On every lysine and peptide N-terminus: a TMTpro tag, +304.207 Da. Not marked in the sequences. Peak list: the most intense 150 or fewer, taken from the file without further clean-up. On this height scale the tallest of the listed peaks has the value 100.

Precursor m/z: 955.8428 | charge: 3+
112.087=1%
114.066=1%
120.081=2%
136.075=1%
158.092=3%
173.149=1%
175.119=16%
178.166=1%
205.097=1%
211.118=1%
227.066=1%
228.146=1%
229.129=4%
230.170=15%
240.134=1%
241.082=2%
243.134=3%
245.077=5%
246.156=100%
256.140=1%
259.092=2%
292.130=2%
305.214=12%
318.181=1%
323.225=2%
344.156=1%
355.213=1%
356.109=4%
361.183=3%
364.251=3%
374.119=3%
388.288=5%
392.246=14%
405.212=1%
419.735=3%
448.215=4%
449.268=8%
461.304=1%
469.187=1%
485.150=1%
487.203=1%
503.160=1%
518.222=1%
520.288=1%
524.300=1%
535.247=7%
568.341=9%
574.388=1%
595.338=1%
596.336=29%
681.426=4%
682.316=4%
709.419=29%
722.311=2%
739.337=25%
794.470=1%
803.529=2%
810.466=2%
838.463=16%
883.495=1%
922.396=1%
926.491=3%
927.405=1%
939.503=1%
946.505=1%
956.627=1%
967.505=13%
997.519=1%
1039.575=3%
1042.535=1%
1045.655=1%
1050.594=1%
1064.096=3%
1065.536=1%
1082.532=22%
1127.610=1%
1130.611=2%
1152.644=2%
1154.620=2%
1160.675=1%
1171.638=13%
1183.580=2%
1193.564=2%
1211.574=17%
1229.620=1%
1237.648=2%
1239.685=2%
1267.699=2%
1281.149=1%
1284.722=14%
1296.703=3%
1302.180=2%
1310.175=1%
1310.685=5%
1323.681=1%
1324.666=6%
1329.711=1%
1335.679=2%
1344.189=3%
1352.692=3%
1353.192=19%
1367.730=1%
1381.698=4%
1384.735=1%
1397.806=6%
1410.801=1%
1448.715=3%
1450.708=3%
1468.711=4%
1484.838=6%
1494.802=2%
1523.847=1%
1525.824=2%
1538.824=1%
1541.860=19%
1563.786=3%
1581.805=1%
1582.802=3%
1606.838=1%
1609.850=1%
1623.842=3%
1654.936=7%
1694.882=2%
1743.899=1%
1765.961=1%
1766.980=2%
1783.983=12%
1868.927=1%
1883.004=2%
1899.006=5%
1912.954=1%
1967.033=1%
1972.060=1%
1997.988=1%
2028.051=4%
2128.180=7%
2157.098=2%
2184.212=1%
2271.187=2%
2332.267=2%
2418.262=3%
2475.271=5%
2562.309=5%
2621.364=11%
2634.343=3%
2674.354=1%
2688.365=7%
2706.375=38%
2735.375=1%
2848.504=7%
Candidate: SGFIEEDELGSILKGFSSDAR - high, 99%
Chemical formula: C114[13C]14H203N27[15N]4O42
Matched intensity: 69%
Cleavages seen: 20 of 20
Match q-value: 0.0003
Taxon: Mus musculus
Annotated peaks: imm. R-NH3 = 112.087, imm. F = 120.081, y1-NH3 = 158.092, y1 = 175.119, internal GF = 205.097, internal ED-H2O = 227.066, y2-H2O = 228.146, y2-NH3 = 229.129, internal EE-H2O = 241.082, internal IE = 243.134, internal ED = 245.077, y2 = 246.156, internal EE = 259.092, internal GFS = 292.130, intact tag = 305.214, internal GFI = 318.181, y3-NH3 = 344.156, internal EED-H2O = 356.109, y3 = 361.183, a1 = 364.251, internal EED = 374.119, b1 = 392.246, y4 = 448.215, b2 = 449.268, internal IEED = 487.203, internal EEDE = 503.160, y5-NH3 = 518.222, y5 = 535.247, a3 = 568.341, b3 = 596.336, a4 = 681.426, y6 = 682.316, b4 = 709.419, y7-NH3 = 722.311, y7 = 739.337, a5 = 810.466, b5 = 838.463, y14-H2O++ = 883.495, b6 = 967.505, b14++ = 1064.096, b7 = 1082.532, y8-NH3 = 1154.620, y8 = 1171.638, a8 = 1183.580, b8-H2O = 1193.564, b8 = 1211.574, y20++ = 1237.648, y9-NH3 = 1267.699, y9 = 1284.722, b19-NH3++ = 1302.180, b19++ = 1310.685, b9 = 1324.666, y10 = 1397.806, b11-H2O = 1450.708, b11 = 1468.711, y11 = 1484.838, y12-H2O = 1523.847, y12 = 1541.860, b12-H2O = 1563.786, b12 = 1581.805, y13 = 1654.936, b13 = 1694.882, y14-H2O = 1765.961, y14 = 1783.983, y15 = 1899.006, y16 = 2028.051, y17 = 2157.098, b15 = 2184.212, b20-NH3 = 2674.354

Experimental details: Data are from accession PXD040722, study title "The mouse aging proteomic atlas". organism=Mus musculus. The sample: strain: C57BL/6J; genotype: wild type; mixed in run: ages 6, 15, 24 and 30 months. The peptides result from digestion with trypsin. Analysis was carried out on Orbitrap Fusion Lumos.